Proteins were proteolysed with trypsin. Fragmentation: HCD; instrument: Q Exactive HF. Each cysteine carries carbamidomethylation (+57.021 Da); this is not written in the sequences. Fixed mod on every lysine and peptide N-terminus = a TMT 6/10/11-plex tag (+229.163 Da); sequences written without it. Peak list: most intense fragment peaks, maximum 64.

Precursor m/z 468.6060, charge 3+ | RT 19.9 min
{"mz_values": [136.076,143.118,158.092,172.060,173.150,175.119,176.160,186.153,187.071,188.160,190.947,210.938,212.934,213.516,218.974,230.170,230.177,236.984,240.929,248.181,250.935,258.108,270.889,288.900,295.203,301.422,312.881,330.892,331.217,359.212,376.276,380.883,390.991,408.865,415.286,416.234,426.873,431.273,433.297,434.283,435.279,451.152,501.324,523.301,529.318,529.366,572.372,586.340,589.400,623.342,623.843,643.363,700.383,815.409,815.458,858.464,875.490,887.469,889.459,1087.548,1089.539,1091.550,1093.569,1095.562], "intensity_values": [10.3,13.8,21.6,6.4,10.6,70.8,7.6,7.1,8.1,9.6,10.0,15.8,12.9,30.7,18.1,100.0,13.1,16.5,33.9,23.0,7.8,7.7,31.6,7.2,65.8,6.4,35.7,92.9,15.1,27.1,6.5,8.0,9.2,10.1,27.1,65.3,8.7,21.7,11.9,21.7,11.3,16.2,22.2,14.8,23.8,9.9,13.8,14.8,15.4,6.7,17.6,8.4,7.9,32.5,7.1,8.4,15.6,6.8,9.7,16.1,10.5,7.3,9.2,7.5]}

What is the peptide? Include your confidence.
EGIGGGN(deam)GKR
Chance of being right: 99%

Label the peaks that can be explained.
158.092 y1-NH3; 175.119 y1; 230.170 intact tag; 295.203 y3^2; 331.217 a1; 359.212 b1; 416.234 b2; 501.324 a3; 523.301 y9^2; 529.318 b3; 572.372 y3-NH3; 586.340 b4; 589.400 y3; 643.363 b5; 700.383 b6; 815.409 b7; 858.464 y7-NH3; 875.490 y7

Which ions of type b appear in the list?
b1, b2, b3, b4, b5, b6 and b7.

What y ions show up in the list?
y1, y3, y7 and y9.

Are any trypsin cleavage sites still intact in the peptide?
1 altogether: after K9.